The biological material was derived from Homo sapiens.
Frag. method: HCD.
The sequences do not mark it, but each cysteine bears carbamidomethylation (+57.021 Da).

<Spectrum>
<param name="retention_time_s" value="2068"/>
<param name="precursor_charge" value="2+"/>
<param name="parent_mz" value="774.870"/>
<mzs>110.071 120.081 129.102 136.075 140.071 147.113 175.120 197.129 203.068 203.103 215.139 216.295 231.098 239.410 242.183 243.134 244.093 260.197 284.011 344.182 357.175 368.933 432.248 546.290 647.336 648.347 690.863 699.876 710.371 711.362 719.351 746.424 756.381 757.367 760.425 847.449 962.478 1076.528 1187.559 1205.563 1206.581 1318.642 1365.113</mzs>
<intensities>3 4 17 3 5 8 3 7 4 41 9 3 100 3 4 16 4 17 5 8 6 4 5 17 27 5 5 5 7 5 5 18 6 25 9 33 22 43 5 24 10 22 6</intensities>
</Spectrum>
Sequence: TELENDSLTNGDLK (0.90)
Modified residues: none | Molecular formula: C63H105N17O28 | Theoretical neutral mass: 1547.7315 Da | Matched intensity: 77% | Bonds covered: 11 of 13 | From protein: Rab11 family-interacting protein 4 (RAB11FIP4, Q86YS3) | Protein's organism: Homo sapiens | Measured neutral mass: 1547.725 Da
Ions assigned: 147.113 (y1) | 260.197 (y2) | 432.248 (y4) | 546.290 (y5) | 647.336 (y6) | 760.425 (y7) | 847.449 (y8) | 962.478 (y9) | 1076.528 (y10) | 1205.563 (y11) | 1318.642 (y12) | 231.098 (b2) | 344.182 (b3) | 129.102 (y1-H2O) | 1187.559 (y11-H2O) | 203.103 (a2) | 197.129 (int. LT-H2O) | 203.068 (int. DS) | 215.139 (int. LT) | 243.134 (int. EL) | 244.093 (int. EN) | 357.175 (int. LEN)